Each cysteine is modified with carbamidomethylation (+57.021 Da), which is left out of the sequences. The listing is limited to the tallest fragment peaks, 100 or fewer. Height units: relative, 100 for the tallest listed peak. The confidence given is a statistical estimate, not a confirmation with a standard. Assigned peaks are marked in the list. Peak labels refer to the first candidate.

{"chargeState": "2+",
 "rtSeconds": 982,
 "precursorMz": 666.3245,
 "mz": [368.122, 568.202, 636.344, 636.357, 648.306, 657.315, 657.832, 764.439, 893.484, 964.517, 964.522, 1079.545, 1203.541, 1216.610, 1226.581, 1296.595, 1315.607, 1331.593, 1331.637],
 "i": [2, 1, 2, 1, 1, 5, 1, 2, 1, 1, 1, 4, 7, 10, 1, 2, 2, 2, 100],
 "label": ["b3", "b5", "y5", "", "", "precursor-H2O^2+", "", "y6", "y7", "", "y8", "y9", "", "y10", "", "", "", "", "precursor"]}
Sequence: DHDAEKFEGRK
Reliability: very strong
Molecular formula: C56H86N18O20
Calculated mass: 1330.6266 Da
Precursor mass error: +5.9 ppm
Matched intensity: 87%
Organism: Chryseobacterium nematophagum
Precursor neutral mass: 1330.634 Da

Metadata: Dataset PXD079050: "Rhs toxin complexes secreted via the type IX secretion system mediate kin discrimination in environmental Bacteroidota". The sample analysed here came from Chryseobacterium nematophagum. The sample: material: culture supernatant (secreted proteins); genotype: wild type; time: overnight culture; extract: TCA precipitation. Digestion enzyme: trypsin. The experiment used timsTOF HT as its mass spectrometer.